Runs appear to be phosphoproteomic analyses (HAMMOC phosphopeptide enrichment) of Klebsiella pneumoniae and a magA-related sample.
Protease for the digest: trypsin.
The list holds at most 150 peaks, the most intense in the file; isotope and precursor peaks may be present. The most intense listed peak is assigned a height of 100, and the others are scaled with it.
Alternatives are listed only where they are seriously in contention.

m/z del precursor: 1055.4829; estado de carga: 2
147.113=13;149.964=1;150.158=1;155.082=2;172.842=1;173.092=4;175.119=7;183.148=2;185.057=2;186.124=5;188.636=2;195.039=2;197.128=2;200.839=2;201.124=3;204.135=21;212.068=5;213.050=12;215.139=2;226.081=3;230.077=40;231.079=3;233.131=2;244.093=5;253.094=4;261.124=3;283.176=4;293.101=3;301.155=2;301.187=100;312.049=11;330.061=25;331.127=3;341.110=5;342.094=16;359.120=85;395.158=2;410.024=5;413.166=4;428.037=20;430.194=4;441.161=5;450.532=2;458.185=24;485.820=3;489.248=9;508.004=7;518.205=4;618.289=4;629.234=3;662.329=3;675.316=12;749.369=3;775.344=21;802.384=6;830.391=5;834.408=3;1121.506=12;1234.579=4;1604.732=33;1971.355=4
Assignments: 147.11 -> y1 +K, 204.14 -> y2 +G, 301.19 -> y3 +P, 489.25 -> y5 +GM, 618.29 -> y6 +E, 675.32 -> y7 +G, 1121.51 -> y11, 1234.58 -> y12 +I, 230.08 -> b2 +DN, 359.12 -> b3 +E, 458.19 -> b4 +V, 186.12 -> y2-H2O, 283.18 -> y3-H2O, 212.07 -> b2-H2O, 213.05 -> b2-NH3, 341.11 -> b3-H2O, 342.09 -> b3-NH3, 441.16 -> b4-NH3, 331.13 -> a3, 430.19 -> a4, 155.08 -> internal-PG, 226.08 -> internal-NE-H2O, 233.13 -> internal-M(ox)I-CO, 244.09 -> internal-NE, 261.12 -> internal-M(ox)I, 231.08 -> b2 M+1
ID: DNEVLGTM(ox)IGNFQGEGMPGK (confidence 70%); alternatively DNEVIGTM(ox)IGNFQGEGMPGK (confidence 25%)
I/L variants: identical fragment masses.
Precursor neutral mass: 2108.951 Da